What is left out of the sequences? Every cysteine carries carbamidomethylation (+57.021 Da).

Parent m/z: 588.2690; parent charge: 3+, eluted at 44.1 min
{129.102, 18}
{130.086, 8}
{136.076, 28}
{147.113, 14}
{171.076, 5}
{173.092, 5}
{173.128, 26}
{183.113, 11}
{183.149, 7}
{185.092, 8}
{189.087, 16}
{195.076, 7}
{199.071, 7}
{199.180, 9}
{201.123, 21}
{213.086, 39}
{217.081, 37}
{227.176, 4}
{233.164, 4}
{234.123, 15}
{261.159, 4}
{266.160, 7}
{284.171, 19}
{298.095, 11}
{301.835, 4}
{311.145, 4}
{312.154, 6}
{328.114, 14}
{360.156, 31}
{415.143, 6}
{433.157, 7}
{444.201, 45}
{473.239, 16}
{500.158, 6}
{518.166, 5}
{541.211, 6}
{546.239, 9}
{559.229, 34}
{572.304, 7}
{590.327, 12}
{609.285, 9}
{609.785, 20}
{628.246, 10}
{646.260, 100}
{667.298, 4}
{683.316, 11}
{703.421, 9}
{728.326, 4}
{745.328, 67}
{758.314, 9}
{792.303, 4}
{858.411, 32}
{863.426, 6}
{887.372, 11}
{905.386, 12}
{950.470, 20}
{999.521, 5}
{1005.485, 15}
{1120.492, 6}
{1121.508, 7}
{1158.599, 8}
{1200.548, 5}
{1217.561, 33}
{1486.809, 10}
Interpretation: ISETDPDFLVSN[+0.9840]CHK
Conf.: near certain
Mods: deamidation on N12 | Molecular formula: C75H115N19O28S | Calculated mass: 1761.7880 Da | Precursor error: -1.6 ppm | Backbone bonds with an ion: 10 of 14 | Protein: Aminotransferase class V domain-containing protein (SMACR_07302, A0A8S8ZNT8) | Position in protein: 232-246
Ion assignments:
{129.102, 18} [y1-H2O]
{130.086, 8} [y1-NH3]
{136.076, 28} [unknown]
{147.113, 14} [y1]
{171.076, 5} [unknown]
{173.092, 5} [unknown]
{173.128, 26} [a2]
{183.113, 11} [b2-H2O]
{183.149, 7} [unknown]
{185.092, 8} [internal DP-CO]
{189.087, 16} [internal SE-CO]
{195.076, 7} [unknown]
{199.071, 7} [internal SE-H2O]
{199.180, 9} [unknown]
{201.123, 21} [b2]
{213.086, 39} [internal DP]
{217.081, 37} [internal SE]
{227.176, 4} [unknown]
{233.164, 4} [internal FL-CO]
{234.123, 15} [unknown]
{261.159, 4} [internal FL]
{266.160, 7} [y2-H2O]
{284.171, 19} [y2]
{298.095, 11} [internal CH]
{301.835, 4} [unknown]
{311.145, 4} [unknown]
{312.154, 6} [b3-H2O]
{328.114, 14} [internal DPD]
{360.156, 31} [internal PDF]
{415.143, 6} [unknown]
{433.157, 7} [internal SETD]
{444.201, 45} [y3]
{473.239, 16} [internal PDFL]
{500.158, 6} [internal SN[+0.9840]CH]
{518.166, 5} [unknown]
{541.211, 6} [unknown]
{546.239, 9} [b5]
{559.229, 34} [y4]
{572.304, 7} [internal PDFLV]
{590.327, 12} [unknown]
{609.285, 9} [y10++]
{609.785, 20} [unknown]
{628.246, 10} [y5-H2O]
{646.260, 100} [y5]
{667.298, 4} [unknown]
{683.316, 11} [unknown]
{703.421, 9} [unknown]
{728.326, 4} [unknown]
{745.328, 67} [y6]
{758.314, 9} [b7]
{792.303, 4} [unknown]
{858.411, 32} [y7]
{863.426, 6} [unknown]
{887.372, 11} [b8-H2O]
{905.386, 12} [b8]
{950.470, 20} [unknown]
{999.521, 5} [unknown]
{1005.485, 15} [y8]
{1120.492, 6} [unknown]
{1121.508, 7} [unknown]
{1158.599, 8} [unknown]
{1200.548, 5} [unknown]
{1217.561, 33} [y10]
{1486.809, 10} [unknown]

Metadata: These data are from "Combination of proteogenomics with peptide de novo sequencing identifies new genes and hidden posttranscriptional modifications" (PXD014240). Species of origin: Sordaria macrospora. Experimental condition: strain: R19027 (wild type); genotype: wild type; genome: PRJNA391581; material: mycelium; time: 7 days; medium: BMM liquid medium; method: trypsin digestion, pH 8. Digestion protease: trypsin.